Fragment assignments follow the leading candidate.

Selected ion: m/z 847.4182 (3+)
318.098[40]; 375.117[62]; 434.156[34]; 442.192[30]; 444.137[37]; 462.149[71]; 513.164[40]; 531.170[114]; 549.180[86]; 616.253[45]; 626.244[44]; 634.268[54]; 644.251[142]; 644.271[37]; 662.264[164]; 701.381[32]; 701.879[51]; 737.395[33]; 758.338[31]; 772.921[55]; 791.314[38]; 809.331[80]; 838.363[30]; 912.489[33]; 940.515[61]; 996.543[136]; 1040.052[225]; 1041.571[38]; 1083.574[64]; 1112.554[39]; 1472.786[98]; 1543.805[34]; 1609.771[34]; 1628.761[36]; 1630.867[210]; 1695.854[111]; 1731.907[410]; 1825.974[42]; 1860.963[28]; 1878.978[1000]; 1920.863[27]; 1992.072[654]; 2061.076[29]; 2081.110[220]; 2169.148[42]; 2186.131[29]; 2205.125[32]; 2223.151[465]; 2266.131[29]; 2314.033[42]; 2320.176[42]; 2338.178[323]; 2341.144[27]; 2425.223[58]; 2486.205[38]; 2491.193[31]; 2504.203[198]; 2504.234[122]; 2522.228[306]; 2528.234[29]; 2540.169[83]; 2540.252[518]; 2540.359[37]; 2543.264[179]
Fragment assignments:
912.489 y8
701.381 y12++
1472.786 y13 +A
1543.805 y14 +A
1630.867 y15 +S
1731.907 y16 +T
1878.978 y17 +F
1992.072 y18 +L
996.543 y18++
1040.052 y19++ +S
1083.574 y20++ +S
2223.151 y21 +G
2338.178 y22 +D
2425.223 y23 +S
318.098 b3 +DSD
375.117 b4 +G
462.149 b5 +S
549.180 b6 +S
662.264 b7 +L
809.331 b8 +F
758.338 b15++
1628.761 b16 +I
1860.963 y17-H2O
2061.076 y19-H2O
2205.125 y21-H2O
2320.176 y22-H2O
444.137 b5-H2O
531.170 b6-H2O
644.251 b7-H2O
791.314 b8-H2O
434.156 a5
634.268 a7
2540.252 precursor
701.879 y12++ isotope
Candidate peptides: {"DSDGSSLFTSAAGYRIPLSSSFFK": 0.99}
Chemical formula: C114H170N28O38
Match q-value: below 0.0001
Neutral mass: 2539.233 Da

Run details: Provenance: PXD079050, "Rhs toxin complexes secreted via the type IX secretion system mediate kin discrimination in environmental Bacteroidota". Organism(s): Chryseobacterium nematophagum. Conditions of this sample: material: culture supernatant (secreted proteins); time: overnight culture; extract: TCA precipitation. Proteins were proteolysed with trypsin. Instrument of acquisition: timsTOF HT.